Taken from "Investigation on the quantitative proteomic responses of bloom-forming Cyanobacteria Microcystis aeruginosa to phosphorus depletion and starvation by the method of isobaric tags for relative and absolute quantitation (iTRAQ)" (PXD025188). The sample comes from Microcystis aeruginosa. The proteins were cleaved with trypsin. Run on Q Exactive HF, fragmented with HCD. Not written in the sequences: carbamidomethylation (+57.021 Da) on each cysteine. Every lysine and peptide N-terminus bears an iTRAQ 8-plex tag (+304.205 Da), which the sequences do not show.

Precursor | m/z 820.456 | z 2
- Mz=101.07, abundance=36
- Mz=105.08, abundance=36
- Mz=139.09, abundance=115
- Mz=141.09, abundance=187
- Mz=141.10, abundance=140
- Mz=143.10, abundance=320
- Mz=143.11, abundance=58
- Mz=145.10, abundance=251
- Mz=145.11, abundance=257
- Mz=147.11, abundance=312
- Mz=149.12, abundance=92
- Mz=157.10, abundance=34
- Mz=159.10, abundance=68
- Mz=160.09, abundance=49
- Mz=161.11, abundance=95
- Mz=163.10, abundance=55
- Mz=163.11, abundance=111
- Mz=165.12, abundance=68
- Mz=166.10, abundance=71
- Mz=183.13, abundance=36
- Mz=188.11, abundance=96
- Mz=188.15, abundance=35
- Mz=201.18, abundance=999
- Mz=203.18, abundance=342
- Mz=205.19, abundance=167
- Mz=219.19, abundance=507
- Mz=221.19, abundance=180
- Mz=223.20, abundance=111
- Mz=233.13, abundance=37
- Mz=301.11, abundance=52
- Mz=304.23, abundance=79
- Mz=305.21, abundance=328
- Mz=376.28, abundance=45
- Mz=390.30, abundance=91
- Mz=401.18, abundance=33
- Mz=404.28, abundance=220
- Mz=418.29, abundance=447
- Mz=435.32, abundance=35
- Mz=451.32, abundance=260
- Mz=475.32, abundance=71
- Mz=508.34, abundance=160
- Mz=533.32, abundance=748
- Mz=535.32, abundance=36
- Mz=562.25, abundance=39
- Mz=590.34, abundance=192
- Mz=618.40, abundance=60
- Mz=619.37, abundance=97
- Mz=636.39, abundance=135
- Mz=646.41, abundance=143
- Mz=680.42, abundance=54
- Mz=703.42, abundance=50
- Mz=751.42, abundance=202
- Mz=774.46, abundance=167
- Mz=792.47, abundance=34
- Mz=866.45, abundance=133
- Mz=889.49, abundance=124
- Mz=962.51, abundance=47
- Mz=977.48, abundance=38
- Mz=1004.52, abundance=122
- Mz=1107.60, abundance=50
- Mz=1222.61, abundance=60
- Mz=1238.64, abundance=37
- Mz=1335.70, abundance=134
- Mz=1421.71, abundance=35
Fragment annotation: y1 +K = 451.32 | y2 +G = 508.34 | y3 +Q = 636.39 | y4 +D = 751.42 | y5 +N(deam) = 866.45 | y7 +LQ = 1107.60 | y8 +D = 1222.61 | b1 +I = 418.29 | b2 +D = 533.32 | b3 +L = 646.41 | b4 +Q = 774.46 | b5 +N(deam) = 889.49 | b6 +D = 1004.52 | y3-NH3 = 619.37 | y6-NH3 = 977.48 | a1 = 390.30 | a3 = 618.40 | internal-DQG = 301.11 | imm. Q = 101.07 | intact tag = 305.21
Proposed peptides: {"IDLQN(deam)DQGK": 0.99}
Mods: deamidation on N5
Formula: C56[13C]14H118N18[15N]2O24
Theoretical neutral mass: 1638.9038 Da
Share of listed intensity explained: 37%
Cleavages seen: 8 of 8
Organism: Microcystis aeruginosa
Order not fixed by the main ion series: none